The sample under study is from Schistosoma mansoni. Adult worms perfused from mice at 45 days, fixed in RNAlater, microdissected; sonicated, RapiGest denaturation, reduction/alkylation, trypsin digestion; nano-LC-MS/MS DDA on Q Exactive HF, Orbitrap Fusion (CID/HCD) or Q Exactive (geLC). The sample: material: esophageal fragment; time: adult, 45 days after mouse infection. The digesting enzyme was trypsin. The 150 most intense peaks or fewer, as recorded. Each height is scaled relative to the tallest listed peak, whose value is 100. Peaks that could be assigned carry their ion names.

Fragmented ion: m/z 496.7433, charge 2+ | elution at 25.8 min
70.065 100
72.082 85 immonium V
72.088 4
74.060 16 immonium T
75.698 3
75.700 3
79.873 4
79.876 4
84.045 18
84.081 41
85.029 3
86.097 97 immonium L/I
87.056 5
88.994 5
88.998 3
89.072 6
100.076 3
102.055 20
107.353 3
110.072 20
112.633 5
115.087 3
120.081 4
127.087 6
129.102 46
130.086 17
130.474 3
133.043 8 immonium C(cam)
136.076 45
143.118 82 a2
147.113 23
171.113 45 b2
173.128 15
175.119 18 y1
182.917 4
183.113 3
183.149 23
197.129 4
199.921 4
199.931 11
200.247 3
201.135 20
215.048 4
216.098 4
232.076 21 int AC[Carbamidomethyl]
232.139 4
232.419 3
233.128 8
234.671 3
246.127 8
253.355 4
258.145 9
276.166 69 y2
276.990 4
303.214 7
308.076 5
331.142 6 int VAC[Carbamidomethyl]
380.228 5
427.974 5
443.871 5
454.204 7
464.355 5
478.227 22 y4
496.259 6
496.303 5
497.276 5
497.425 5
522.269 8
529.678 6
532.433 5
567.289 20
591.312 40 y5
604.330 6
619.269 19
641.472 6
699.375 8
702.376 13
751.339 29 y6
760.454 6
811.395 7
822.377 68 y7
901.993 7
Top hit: AVAC[Carbamidomethyl]LSDTR
Certainty: 99%
PTMs: carbamidomethylation on C4
Molecular formula: C39H69N13O15S
Share of listed intensity explained: 46%
Bond coverage: 6 of 8
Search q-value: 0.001
From protein: Putative phospholipase A-2-activating protein (A0A3Q0KCV0)
Measured neutral mass: 991.472 Da